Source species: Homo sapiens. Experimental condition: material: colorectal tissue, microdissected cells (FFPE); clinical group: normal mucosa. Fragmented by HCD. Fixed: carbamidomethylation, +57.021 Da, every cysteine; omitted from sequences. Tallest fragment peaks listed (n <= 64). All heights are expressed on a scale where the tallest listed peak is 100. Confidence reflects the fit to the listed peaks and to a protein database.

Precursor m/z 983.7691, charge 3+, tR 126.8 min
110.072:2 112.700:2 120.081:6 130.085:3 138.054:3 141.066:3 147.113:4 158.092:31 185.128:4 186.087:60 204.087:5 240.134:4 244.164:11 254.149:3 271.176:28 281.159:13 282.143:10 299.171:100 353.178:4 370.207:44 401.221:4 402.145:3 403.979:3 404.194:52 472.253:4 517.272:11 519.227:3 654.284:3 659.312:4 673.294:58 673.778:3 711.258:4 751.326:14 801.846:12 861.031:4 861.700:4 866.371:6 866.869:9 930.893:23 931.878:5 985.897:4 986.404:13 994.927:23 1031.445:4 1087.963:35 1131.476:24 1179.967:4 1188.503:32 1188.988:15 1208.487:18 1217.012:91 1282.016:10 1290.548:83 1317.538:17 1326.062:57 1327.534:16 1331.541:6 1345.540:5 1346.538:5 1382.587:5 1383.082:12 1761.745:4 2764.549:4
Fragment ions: {"b3": 299.171, "y22++": 1217.012, "y23++": 1290.548, "b2": 186.087, "y6": 673.294, "y24++": 1326.062, "y3": 404.194, "b4": 370.207, "y19++": 1087.963, "y21++": 1188.503, "a2": 158.092, "a3": 271.176, "y20++": 1131.476, "y18++": 994.927, "y17++": 930.893, "y22-NH3++": 1208.487, "y24-NH3++": 1317.538, "y13-H2O": 1327.534, "y14++": 751.326, "y18-NH3++": 986.404, "b3-H2O": 281.159, "y15++": 801.846, "y25++ isotope": 1383.082, "y2": 244.164, "b5": 517.272, "y23-NH3++": 1282.016, "b3-NH3": 282.143, "y16++ isotope": 866.869, "immonium F": 120.081, "y16++": 866.371, "y25++": 1382.587, "y13 isotope": 1346.538, "y13": 1345.540, "internal AL": 185.128, "b4-NH3": 353.178, "y1": 147.113, "y10": 1031.445, "y4": 519.227, "y1-NH3": 130.085}
Proposed peptides:
* NALAFGNSWQEETRPGCGATEPGDCPK (very strong)
Chemical formula: C123H185N37O44S2 | Monoisotopic mass: 2948.2818 Da | Precursor error: +1.3 ppm | Backbone bonds with an ion: 19 of 26